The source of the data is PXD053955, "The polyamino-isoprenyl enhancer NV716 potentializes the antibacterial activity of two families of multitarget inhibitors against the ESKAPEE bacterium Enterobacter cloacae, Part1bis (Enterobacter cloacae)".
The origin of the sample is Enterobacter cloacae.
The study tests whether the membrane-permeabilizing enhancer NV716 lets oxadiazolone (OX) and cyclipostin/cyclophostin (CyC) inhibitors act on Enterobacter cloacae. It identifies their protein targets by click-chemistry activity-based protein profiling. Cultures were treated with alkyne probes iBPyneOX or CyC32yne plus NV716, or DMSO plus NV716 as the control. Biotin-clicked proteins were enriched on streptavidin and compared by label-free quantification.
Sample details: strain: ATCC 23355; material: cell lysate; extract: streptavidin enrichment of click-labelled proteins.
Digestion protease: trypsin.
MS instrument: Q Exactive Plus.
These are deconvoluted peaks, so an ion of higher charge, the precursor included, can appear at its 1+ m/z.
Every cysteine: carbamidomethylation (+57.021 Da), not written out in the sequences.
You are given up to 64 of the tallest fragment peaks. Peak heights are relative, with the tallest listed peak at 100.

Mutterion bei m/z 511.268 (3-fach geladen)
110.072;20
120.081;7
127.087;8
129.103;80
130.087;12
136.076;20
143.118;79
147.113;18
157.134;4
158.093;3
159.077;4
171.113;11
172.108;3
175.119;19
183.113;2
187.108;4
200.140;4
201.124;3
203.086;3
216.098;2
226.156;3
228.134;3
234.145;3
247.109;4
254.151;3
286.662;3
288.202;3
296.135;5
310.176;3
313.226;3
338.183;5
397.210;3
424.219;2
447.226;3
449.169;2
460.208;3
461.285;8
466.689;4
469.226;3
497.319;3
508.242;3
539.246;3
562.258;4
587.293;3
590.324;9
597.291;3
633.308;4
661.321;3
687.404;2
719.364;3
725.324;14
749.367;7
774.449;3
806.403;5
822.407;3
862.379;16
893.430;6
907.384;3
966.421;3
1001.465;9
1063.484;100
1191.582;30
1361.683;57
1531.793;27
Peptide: GIGIKPCSEEGTKR
Confidence: almost certain
Molecular formula: C63H110N20O22S
Neutral mass: 1530.782 Da
Termini: one end was not made by the enzyme
Labelled peaks: 143.118 a2, 158.093 y1-NH3, 159.077 int. GT, 171.113 b2, 175.119 y1, 200.140 a3, 226.156 b5-H2O^2+, 228.134 b3, 286.662 y5-H2O^2+, 461.285 y4, 587.293 y10-H2O^2+, 590.324 y5, 719.364 y6, 806.403 y7, 966.421 y8, 1063.484 y9, 1191.582 y10, 1361.683 y12, 1531.793 p